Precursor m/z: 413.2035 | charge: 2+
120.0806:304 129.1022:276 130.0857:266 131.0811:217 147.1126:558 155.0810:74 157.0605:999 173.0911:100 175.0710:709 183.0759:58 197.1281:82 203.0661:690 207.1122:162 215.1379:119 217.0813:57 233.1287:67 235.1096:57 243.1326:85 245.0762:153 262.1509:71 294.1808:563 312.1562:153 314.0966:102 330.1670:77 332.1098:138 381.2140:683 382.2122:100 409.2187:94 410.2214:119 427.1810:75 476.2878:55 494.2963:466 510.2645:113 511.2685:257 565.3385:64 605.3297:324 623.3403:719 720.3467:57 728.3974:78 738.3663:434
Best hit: SDELSFK
Confidence: high, 99%
Modifications: none
Elemental formula: C36H56N8O14
Theoretical neutral mass: 824.3916 Da
Share of listed intensity explained: 74%
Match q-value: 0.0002
Measured neutral mass: 824.392 Da
Termini: one end was not made by the enzyme
Interpreted peaks:
* 147.1126 = y1
* 294.1808 = y2
* 381.2140 = y3
* 494.2963 = y4
* 623.3403 = y5
* 738.3663 = y6
* 203.0661 = b2
* 332.1098 = b3
* 129.1022 = y1-H2O
* 130.0857 = y1-NH3
* 476.2878 = y4-H2O
* 605.3297 = y5-H2O
* 314.0966 = b3-H2O
* 427.1810 = b4-H2O
* 175.0710 = a2
* 207.1122 = int. SF-CO
* 215.1379 = int. EL-CO
* 217.0813 = int. DE-CO
* 235.1096 = int. SF
* 243.1326 = int. EL
* 245.0762 = int. DE
* 312.1562 = int. ELS-H2O
* 330.1670 = int. ELS
* 120.0806 = Imm-F

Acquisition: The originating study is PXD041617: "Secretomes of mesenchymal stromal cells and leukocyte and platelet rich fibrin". The sample is from Homo sapiens. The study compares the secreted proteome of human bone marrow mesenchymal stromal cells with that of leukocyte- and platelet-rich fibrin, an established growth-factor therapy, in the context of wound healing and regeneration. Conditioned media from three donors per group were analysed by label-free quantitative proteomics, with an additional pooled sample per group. Conditions of this sample: material: L-PRF conditioned medium; extract: conditioned medium, 3 kDa ultrafiltration. Protein cleavage by trypsin. MS/MS on LTQ Orbitrap Elite, fragmentation by HCD.